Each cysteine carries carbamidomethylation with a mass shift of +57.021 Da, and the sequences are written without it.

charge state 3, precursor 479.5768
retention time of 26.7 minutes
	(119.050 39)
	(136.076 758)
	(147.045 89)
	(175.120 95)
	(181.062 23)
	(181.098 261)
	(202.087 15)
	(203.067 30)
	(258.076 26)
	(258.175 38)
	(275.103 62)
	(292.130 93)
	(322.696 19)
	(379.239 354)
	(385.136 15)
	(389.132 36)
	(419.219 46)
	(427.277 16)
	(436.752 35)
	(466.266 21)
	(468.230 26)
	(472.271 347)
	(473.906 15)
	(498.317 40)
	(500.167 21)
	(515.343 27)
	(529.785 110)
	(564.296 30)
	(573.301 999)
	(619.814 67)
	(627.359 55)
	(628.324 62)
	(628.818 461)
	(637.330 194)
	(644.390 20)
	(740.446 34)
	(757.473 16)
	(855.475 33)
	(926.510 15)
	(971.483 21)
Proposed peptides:
* YQSDADLEALRR (prob. 0.99)
Mods: none | Chemical formula: C60H97N19O22 | Mass error: +2.1 ppm | Matched intensity: 86% | Protein match: Apoptosis-stimulating of p53 protein 1 (PPP1R13B, Q96KQ4) | Position in protein: 685-696 | Protein's organism: Homo sapiens
Assigned peaks: 136.076 -> imm(Y); 175.120 -> y1; 203.067 -> int SD; 258.175 -> y4++; 275.103 -> b2-NH3; 292.130 -> b2; 322.696 -> y5++; 379.239 -> y6++; 389.132 -> int SDAD; 427.277 -> y3-NH3; 436.752 -> y7++; 472.271 -> y8++; 473.906 -> p-NH3+++; 498.317 -> y4-NH3; 515.343 -> y4; 529.785 -> y9++; 564.296 -> y10-H2O++; 573.301 -> y10++; 627.359 -> y5-NH3; 628.324 -> y11-H2O++; 628.818 -> y11-NH3++; 637.330 -> y11++; 644.390 -> y5; 740.446 -> y6-NH3; 757.473 -> y6; 855.475 -> y7-NH3; 926.510 -> y8-NH3

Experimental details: Origin (species): Homo sapiens. Digestion: trypsin. The data were collected using HCD fragmentation.